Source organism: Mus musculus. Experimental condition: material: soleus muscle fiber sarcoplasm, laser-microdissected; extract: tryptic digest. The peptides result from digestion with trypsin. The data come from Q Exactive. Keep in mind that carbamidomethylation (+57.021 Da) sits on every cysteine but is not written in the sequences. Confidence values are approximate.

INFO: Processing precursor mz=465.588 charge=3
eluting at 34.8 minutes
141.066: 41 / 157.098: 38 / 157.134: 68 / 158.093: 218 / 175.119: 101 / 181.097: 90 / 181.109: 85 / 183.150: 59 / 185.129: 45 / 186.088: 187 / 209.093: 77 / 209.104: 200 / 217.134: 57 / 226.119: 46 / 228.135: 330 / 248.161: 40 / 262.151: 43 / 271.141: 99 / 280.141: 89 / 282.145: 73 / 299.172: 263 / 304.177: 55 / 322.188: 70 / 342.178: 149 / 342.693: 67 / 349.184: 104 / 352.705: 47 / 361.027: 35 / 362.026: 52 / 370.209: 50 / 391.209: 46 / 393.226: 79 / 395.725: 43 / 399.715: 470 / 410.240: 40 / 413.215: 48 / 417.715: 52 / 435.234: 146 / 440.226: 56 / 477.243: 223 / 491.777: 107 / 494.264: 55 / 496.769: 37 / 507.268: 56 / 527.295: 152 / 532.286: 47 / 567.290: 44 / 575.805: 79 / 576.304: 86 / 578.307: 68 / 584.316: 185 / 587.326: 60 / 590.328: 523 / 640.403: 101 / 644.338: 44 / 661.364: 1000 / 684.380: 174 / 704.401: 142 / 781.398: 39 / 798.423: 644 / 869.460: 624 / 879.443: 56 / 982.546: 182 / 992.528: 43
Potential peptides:
  AK[Formyl]NALAHALQSSR | 85%
  [Formyl]-AKNALAHALQSSR | 5%
Same sequence; the site is what is uncertain.
Modifications: formylation on K2
Elemental formula: C58H99N21O19
Calculated mass: 1393.7426 Da
Explained intensity: 78%
Backbone bonds with an ion: 11 of 12
Measured neutral mass: 1393.742 Da
Order not shown by the fragments: A1-K2
Assignments, taking the likeliest candidate: [(157.134, "internal-AL-CO"), (158.093, "y1-NH3"), (175.119, "y1"), (181.109, "internal-AH-CO"), (185.129, "internal-AL"), (186.088, "internal-NA"), (209.104, "internal-AH"), (228.135, "b2"), (262.151, "y2"), (271.141, "internal-K[Formyl]N"), (280.141, "internal-AHA"), (299.172, "b6 2+"), (322.188, "internal-LAH"), (342.178, "b3"), (349.184, "y3"), (370.209, "internal-NALA"), (393.226, "internal-ALAH"), (399.715, "y7 2+"), (413.215, "b4"), (435.234, "y8 2+"), (477.243, "y4"), (491.777, "y9 2+"), (527.295, "y10 2+"), (575.805, "y11-NH3 2+"), (576.304, "y11-NH3 2+ M+1"), (584.316, "y11 2+"), (590.328, "y5"), (644.338, "y6-NH3"), (661.364, "y6"), (781.398, "y7-NH3"), (798.423, "y7"), (869.460, "y8"), (982.546, "y9")]